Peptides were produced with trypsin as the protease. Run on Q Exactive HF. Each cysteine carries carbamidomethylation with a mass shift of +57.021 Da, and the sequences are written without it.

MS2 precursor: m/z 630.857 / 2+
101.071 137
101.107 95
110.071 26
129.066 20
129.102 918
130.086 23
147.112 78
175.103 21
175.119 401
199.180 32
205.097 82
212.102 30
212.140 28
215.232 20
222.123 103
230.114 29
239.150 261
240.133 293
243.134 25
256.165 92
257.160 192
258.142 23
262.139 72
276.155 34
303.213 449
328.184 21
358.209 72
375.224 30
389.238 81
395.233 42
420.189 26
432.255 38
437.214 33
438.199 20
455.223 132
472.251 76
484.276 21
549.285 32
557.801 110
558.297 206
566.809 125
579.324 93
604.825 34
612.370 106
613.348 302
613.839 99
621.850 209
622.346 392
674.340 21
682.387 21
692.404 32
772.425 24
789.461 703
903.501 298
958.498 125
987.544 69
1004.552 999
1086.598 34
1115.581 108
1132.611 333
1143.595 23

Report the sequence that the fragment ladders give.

In neutral form, the 2+ precursor at m/z 630.857 has a mass of 1259.699 Da.

From the C-terminus, the y series, with water plus one proton (19.018) as its origin:
y1 175.119: +156.101 = R
y2 303.213: +128.094 = K
y3 432.255: +129.042 = E
y4 579.324: +147.069 = F
y5 692.404: +113.080 = L/I
y6 789.461: +97.057 = P
y7 903.501: +114.040 = N
y8 1004.552: +101.051 = T
y9 1132.611: +128.059 = Q
Going from the last y ion to the whole peptide (MH+): 128.10 = K

b series, read from the N-terminus, beginning at a proton (1.007):
b2 257.160: +256.153 = a gap (could be K + Q, in either order)
b3 358.209: +101.049 = T
b4 472.251: +114.042 = N
b6 682.387: +210.136 = a gap (could be L/I + P, in either order)
b8 958.498: +276.111 = a gap (could be E + F, in either order)
b9 1086.598: +128.100 = K
The whole peptide (MH+ - H2O) lies 156.10 above the last b ion, matching R

The sequence assigned to this spectrum is KQTNPLFEKR, and its computed mass is 1259.699 Da. The mass differences alone cannot distinguish L from I.

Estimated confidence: 99%
Annotated peaks: {"y1+ +R": 175.12, "y2+ +K": 303.21, "y3+ +E": 432.26, "y4+ +F": 579.32, "y5+ +L": 692.40, "y6+ +P": 789.46, "y6++": 395.23, "y7+ +N": 903.50, "y8+ +T": 1004.55, "y9+ +Q": 1132.61, "y9++": 566.81, "b2+ +KQ": 257.16, "b3+ +T": 358.21, "b4+ +N": 472.25, "b6+ +PL": 682.39, "b8+ +FE": 958.50, "b9+ +K": 1086.60, "y9-NH3+": 1115.58, "y9-H2O++": 557.80, "y9-NH3++": 558.30, "b2-H2O+": 239.15, "b2-NH3+": 240.13, "b4-NH3+": 455.22, "a1+": 101.11, "p-H2O++": 621.85, "p-NH3++": 622.35, "int. NP": 212.10, "int. QT": 230.11, "int. EK": 258.14, "imm. Q": 101.07}